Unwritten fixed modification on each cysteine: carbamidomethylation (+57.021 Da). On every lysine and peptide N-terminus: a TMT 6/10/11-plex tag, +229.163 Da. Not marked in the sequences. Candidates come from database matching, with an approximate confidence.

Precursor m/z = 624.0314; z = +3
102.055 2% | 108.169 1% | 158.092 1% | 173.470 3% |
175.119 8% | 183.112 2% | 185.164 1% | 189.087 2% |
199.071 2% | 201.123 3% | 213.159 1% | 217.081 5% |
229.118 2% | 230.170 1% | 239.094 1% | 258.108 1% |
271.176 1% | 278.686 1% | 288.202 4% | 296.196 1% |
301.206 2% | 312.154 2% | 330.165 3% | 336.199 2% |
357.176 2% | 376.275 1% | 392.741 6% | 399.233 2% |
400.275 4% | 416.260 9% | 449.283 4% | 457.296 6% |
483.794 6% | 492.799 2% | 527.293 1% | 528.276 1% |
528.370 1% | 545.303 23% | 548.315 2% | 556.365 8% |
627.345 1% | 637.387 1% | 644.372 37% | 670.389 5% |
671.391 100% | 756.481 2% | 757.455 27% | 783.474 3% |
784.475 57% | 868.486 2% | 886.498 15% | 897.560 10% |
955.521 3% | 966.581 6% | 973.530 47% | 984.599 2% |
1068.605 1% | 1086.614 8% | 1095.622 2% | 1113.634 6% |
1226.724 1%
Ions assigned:
- y1 +R, 175.12
- y2 +I, 288.20
- y3 +Q, 416.26
- y4 +E, 545.30
- y5 +V, 644.37
- y6 +L, 757.46
- y7 +E, 886.50
- y8 +S, 973.53
- y9 +L, 1086.61
- b1 +A, 301.21
- b2 +V, 400.28
- b3 +G, 457.30
- b4 +V, 556.37
- b5 +D, 671.39
- b6 +I, 784.48
- b7 +L, 897.56
- b8 +S, 984.60
- b9 +E, 1113.63
- b10 +L, 1226.72
- y1-NH3, 158.09
- y2-NH3, 271.18
- y3-NH3, 399.23
- y4-H2O, 527.29
- y4-NH3, 528.28
- y5-NH3, 627.35
- y7-H2O, 868.49
- y8-H2O, 955.52
- y9-H2O, 1068.61
- b8-H2O, 966.58
- b9-H2O, 1095.62
- a4, 528.37
- a6, 756.48
- internal-LS-H2O, 183.11
- internal-LV-CO, 185.16
- internal-SE-CO, 189.09
- internal-SE-H2O, 199.07
- internal-LS, 201.12
- internal-LV, 213.16
- internal-SE, 217.08
- internal-DI, 229.12
- internal-EQ, 258.11
- internal-LSE-H2O, 312.15
- internal-LSE, 330.17
- internal-VEQ, 357.18
- imm(E), 102.06
- intact tag, 230.17
What it could be:
1. AVGVDILSELVEQIR [0.99]
Mods: only the fixed ones | Molecular formula: C80[13C]4H145N20[15N]O26 | Explained intensity: 91% | Bond coverage: 14 of 14 | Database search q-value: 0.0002 | Precursor neutral mass: 1869.072 Da | Residues the ladder does not order: none

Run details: organism=Thermochaetoides thermophila. Sample details: strain: CGMCC 3.17990; material: mycelium; medium: CCM medium; time: 3 days growth; temperature: 30, 50 and 55 °C mixed in one TMT set; fraction: 9. Digestion: trypsin. The peptide ions were fragmented by HCD; the mass spectrometer was Q Exactive Plus.